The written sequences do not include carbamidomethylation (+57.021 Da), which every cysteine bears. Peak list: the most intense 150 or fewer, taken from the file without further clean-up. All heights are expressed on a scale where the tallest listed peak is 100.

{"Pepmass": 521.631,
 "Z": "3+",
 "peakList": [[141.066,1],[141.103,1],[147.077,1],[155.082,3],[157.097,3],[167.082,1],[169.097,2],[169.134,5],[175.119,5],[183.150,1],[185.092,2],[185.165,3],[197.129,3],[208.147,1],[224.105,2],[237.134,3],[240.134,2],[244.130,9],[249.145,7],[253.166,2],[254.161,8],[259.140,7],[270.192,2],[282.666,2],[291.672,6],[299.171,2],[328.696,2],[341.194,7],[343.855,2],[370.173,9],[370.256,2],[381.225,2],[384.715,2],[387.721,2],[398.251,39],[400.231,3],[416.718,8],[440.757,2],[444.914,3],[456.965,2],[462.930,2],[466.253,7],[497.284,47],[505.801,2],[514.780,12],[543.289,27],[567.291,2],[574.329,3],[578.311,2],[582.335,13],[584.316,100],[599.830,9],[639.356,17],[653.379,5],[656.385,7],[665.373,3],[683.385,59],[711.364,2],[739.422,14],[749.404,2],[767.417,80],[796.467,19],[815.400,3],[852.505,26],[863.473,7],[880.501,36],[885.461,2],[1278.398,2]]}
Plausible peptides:
1. RLQPSGQLVSPRPAG [99%]
Modified residues: none
Calculated monoisotopic mass: 1561.8689 Da
Matched intensity: 79%
Backbone bonds with an ion: 11 of 14
Protein: Matrix metalloproteinase-25 (Mmp25, Q3U435)
Protein positions: 395-409
Precursor neutral mass: 1561.871 Da
Assignments:
| m/z | ion |
|---|---|
| 141.103 | int. PA-28 |
| 147.077 | y2 |
| 157.097 | int. PS-28 |
| 167.082 | int. PS-18 |
| 169.097 | int. PA |
| 185.092 | int. PS |
| 244.130 | y3 |
| 249.145 | y5^2 |
| 253.166 | b2-17 |
| 254.161 | int. PR |
| 270.192 | b2 |
| 282.666 | b5-18^2 |
| 291.672 | b5^2 |
| 299.171 | int. GQL |
| 341.194 | int. SPR |
| 370.173 | int. QPSG |
| 370.256 | a3 |
| 381.225 | b3-17 |
| 398.251 | b3 |
| 400.231 | y4 |
| 440.757 | b8^2 |
| 497.284 | y5 |
| 567.291 | y6-17 |
| 582.335 | b5 |
| 584.316 | y6 |
| 639.356 | b6 |
| 665.373 | y7-18 |
| 683.385 | y7 |
| 739.422 | a7 |
| 749.404 | b7-18 |
| 767.417 | b7 |
| 796.467 | y8 |
| 852.505 | a8 |
| 863.473 | b8-17 |
| 880.501 | b8 |

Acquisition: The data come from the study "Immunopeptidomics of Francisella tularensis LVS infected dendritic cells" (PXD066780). The workflow contained no protease digestion step. The instrument used was Q Exactive.